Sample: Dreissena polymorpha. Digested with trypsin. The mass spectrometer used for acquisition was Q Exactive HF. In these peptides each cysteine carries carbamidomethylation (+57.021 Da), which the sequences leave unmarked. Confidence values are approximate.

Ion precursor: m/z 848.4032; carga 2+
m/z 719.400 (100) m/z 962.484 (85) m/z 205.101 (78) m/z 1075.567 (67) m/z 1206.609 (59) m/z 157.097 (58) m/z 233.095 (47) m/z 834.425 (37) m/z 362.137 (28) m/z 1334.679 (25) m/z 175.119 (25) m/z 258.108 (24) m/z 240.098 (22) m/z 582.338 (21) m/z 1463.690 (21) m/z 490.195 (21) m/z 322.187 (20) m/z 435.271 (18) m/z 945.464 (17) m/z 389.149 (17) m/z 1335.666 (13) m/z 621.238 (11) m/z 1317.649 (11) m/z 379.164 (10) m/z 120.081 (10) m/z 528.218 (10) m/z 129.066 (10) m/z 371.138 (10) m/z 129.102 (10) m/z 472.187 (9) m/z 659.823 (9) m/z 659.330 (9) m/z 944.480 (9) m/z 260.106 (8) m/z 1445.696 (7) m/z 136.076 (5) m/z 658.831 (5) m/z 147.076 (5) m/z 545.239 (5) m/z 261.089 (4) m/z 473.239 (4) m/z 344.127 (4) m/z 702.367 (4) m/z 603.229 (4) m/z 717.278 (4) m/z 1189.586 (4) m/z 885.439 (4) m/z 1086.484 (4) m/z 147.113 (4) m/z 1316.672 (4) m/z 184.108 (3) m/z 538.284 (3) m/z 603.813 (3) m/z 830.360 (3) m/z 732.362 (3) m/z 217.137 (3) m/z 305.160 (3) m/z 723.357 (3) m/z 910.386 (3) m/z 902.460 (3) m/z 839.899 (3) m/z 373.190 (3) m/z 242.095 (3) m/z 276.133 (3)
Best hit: TMEQMIQDHFLFR [firm]
Modified residues: none; Precursor mass error: +0.6 ppm; Backbone bonds with an ion: 11 of 12; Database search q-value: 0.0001; Protein match: Arginine kinase (DPMN_045310, A0A9D4I1A3); Location: 583-595
Identified fragments:
120.08: imm. F
175.12: y1
205.10: a2
233.10: b2
240.10: int(EQ-H2O)
258.11: int(EQ)
260.11: int(QM)
261.09: int(ME)
305.16: y2-NH3
322.19: y2
344.13: b3-H2O
362.14: b3
371.14: int(MEQ-H2O)
373.19: int(QMI)
389.15: int(MEQ)
435.27: y3
472.19: b4-H2O
473.24: y7-NH3²⁺
490.20: b4
528.22: int(QDHF)
538.28: y8²⁺
582.34: y4
603.23: b5-H2O
603.81: y9²⁺
621.24: b5
658.83: y10-H2O²⁺
659.33: y10-NH3²⁺
702.37: y5-NH3
719.40: y5
723.36: y11-H2O²⁺
732.36: y11²⁺
834.43: y6
839.90: parent-NH3²⁺
944.48: y7-H2O
945.46: y7-NH3
962.48: y7
1075.57: y8
1189.59: y9-NH3
1206.61: y9
1316.67: y10-H2O
1317.65: y10-NH3
1334.68: y10
1445.70: y11-H2O
1463.69: y11